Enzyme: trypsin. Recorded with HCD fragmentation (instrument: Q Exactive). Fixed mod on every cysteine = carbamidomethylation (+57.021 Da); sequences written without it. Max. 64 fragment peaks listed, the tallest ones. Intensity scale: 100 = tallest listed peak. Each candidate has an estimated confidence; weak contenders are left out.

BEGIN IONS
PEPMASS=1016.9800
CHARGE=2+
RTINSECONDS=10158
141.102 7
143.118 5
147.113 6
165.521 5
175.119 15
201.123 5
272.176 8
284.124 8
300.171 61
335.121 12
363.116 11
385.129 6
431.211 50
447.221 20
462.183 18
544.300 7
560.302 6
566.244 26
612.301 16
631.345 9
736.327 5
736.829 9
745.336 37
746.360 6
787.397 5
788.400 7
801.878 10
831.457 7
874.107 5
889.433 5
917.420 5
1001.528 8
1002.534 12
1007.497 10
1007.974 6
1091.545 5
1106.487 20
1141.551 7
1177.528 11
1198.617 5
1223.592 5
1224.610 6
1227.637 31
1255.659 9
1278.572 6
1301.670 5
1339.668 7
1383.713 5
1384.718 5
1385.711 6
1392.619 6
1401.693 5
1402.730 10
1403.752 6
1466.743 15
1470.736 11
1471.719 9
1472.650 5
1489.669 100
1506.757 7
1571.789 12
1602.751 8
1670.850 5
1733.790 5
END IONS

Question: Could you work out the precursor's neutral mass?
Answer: Result 2031.945 Da; calc: (m/z − 1.00728) × 2.

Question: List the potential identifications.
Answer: IWMLPNTAGCTNAEEAVR
Probability correct: 99%

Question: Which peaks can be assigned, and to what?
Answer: 1489.67 (y14), 300.17 (b2), 431.21 (b3), 745.34 (y14++), 1106.49 (y10), 175.12 (y1), 1177.53 (y11), 801.88 (y15++), 736.83 (y14-NH3++), 272.18 (a2), 1602.75 (y15), 544.30 (b4), 1278.57 (y12), 1392.62 (y13), 1007.97 (precursor-H2O++), 1733.79 (y16), 889.43 (y8), 736.33 (y14-H2O++), 1472.65 (y14-NH3)

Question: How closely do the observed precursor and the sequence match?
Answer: Taking 1016.9826 as the calculated m/z, the error equals -2.5 ppm.